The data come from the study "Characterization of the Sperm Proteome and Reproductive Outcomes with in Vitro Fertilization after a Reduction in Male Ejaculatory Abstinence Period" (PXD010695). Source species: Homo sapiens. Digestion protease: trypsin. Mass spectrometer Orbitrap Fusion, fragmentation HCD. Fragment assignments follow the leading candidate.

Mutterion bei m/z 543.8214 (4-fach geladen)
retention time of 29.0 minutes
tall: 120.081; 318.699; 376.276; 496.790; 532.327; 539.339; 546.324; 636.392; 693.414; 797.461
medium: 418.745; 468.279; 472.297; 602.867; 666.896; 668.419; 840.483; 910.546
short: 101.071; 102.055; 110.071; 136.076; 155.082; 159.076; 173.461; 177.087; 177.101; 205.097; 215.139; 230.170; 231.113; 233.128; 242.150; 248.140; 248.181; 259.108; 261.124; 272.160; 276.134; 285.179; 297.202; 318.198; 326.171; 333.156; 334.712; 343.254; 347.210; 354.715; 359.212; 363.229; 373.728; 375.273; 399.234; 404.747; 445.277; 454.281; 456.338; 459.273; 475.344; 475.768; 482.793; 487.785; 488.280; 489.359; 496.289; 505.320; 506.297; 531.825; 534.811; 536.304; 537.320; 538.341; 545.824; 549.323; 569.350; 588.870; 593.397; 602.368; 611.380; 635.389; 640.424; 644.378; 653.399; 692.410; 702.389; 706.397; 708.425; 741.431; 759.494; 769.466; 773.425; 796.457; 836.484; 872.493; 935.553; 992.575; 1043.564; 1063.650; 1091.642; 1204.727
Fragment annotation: {"376.276": "y1", "539.339": "y2", "636.392": "y3", "318.699": "y3++", "693.414": "y4", "347.210": "y4++", "840.483": "y5", "343.254": "b1", "456.338": "b2", "593.397": "b3", "297.202": "b3++", "708.425": "b4", "354.715": "b4++", "836.484": "b5", "418.745": "b5++", "935.553": "b6", "468.279": "b6++", "992.575": "b7", "496.790": "b7++", "1091.642": "b8", "546.324": "b8++", "1204.727": "b9", "602.867": "b9++", "666.896": "b10++", "459.273": "b6-H2O++", "487.785": "b7-H2O++", "488.280": "b7-NH3++", "537.320": "b8-H2O++", "1063.650": "a8", "155.082": "internal GP", "177.101": "internal FG-CO", "205.097": "internal FG", "233.128": "internal PY-CO", "242.150": "internal IQ", "248.140": "internal QF-CO", "261.124": "internal PY", "276.134": "internal QF", "333.156": "internal QFG", "101.071": "Imm-Q", "110.071": "Imm-H", "120.081": "Imm-F", "136.076": "Imm-Y", "230.170": "whole tag"}
Best match: (+229.16)-LLHDQVGVIQFGPYK(+229.16), very high, 99%
Modifications: a TMT 6/10/11-plex tag on the N-terminus and a TMT 6/10/11-plex tag on K15
Molecular formula: C97[13C]8H164N22[15N]2O25
Matched intensity: 72%
Backbone bonds with an ion: 14 of 14
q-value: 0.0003
Protein: Coatomer subunit alpha (COPA, P53621)
Species: Homo sapiens
Measured neutral mass: 2171.256 Da
Probable co-eluting peptide: (+229.16)-TLEEAVGNIVK(+229.16) (3+), giving y2 475.344, b4 702.389, y5 759.494, b5 773.425, b6 872.493, b8 1043.564